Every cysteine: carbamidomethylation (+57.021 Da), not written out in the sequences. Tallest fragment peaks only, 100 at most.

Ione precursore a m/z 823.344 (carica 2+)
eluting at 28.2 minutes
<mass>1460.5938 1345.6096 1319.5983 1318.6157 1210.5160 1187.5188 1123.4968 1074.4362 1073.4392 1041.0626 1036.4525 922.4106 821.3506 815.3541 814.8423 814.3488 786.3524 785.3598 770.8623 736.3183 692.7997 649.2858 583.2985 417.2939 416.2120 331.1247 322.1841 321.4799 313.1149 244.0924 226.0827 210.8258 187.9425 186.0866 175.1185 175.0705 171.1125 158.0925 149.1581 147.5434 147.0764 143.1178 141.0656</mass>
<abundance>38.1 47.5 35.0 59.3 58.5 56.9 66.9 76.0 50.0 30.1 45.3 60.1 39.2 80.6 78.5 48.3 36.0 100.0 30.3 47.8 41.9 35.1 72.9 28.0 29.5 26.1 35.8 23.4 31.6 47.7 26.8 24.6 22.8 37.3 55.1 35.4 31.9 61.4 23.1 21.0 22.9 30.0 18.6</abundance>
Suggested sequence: SSSSSSSNHSDNFFR [firm]
Modified residues: none
Share of listed intensity explained: 50%
Bond coverage: 11 of 14
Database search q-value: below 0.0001
Protein: Phosphatidylinositol-3,5-bisphosphate 3-phosphatase MTMR14 (MTMR14, Q8NCE2)
Organism: Homo sapiens
Neutral mass: 1644.673 Da
Stretches of unproven order: S10-D11, N12-F13
Matched peaks: a2 = 147.0764 | y1-17 = 158.0925 | b2 = 175.0705 | y1 = 175.1185 | b3-18 = 244.0924 | y2 = 322.1841 | b4-18 = 331.1247 | y4 = 583.2985 | y11^2 = 649.2858 | y12^2 = 692.7997 | y13^2 = 736.3183 | y6 = 785.3598 | parent-18^2 = 814.3488 | parent-17^2 = 814.8423 | y7 = 922.4106 | y8 = 1036.4525 | y9 = 1123.4968 | y10 = 1210.5160

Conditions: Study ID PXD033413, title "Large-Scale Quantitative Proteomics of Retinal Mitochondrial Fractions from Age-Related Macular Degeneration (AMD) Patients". The sample was prepared from Homo sapiens. Sample details: material: retinal pigment epithelium, organelle-enriched fraction; clinical group: no AMD (Minnesota Grading System stage 1). Digestion enzyme: trypsin. MS/MS acquired on Orbitrap Fusion Lumos.